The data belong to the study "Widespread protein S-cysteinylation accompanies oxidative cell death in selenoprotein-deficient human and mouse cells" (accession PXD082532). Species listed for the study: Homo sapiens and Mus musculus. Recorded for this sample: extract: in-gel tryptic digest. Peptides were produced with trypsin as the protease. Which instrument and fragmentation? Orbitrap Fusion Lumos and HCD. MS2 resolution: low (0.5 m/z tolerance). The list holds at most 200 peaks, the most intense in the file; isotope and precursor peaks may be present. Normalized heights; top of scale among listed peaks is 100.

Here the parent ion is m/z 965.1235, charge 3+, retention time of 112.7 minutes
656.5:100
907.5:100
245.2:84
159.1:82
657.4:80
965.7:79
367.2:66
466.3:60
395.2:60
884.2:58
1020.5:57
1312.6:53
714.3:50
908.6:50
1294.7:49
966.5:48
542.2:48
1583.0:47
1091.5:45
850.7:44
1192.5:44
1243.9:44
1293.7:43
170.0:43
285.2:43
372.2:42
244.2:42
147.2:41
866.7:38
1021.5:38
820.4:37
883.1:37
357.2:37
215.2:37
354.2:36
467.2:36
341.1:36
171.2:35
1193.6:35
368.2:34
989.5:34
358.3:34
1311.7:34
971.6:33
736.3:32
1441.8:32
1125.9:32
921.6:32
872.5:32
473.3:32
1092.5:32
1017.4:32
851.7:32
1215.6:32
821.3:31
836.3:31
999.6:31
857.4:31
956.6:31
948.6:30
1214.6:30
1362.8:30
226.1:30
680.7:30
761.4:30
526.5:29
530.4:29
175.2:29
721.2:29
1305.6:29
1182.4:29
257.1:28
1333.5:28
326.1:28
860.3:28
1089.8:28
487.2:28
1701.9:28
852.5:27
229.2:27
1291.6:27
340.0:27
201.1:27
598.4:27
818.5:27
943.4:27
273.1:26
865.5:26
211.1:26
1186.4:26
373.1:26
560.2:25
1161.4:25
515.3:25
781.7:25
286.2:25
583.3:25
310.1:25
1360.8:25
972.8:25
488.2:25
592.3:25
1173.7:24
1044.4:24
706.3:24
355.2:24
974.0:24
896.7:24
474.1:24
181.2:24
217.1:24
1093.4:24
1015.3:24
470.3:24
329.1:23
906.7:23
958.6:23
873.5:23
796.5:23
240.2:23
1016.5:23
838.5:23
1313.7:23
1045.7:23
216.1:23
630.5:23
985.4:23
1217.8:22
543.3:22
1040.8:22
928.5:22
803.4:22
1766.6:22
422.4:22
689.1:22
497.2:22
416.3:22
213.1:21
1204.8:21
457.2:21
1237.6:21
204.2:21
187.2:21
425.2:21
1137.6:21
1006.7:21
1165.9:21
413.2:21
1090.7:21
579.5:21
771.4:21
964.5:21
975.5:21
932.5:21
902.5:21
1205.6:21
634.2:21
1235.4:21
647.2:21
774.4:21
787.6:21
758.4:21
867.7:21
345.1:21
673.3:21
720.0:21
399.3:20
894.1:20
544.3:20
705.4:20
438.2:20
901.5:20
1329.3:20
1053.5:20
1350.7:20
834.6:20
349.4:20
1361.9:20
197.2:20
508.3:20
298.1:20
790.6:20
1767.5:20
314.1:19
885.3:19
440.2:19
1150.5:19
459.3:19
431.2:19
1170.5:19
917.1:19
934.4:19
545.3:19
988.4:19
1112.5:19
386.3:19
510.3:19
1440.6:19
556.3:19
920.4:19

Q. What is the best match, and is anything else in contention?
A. AVSTGVQAGIPM[+15.9949]PC[+125.0477]FTTALSFYDGYR
Confidence: 98%

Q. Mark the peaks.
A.
175.2  y1
395.2  y3
497.2  b6-H2O
510.3  y4
515.3  b6
673.3  y5
714.3  b8
771.4  b9
820.4  y6
907.5  y7
908.6  y7 M+1
1020.5  y8
1021.5  y8 M+1
1091.5  y9
1092.5  y9 M+1
1125.9  y19 2+
1192.5  y10
1193.6  y10 M+1
1293.7  y11
1440.6  y12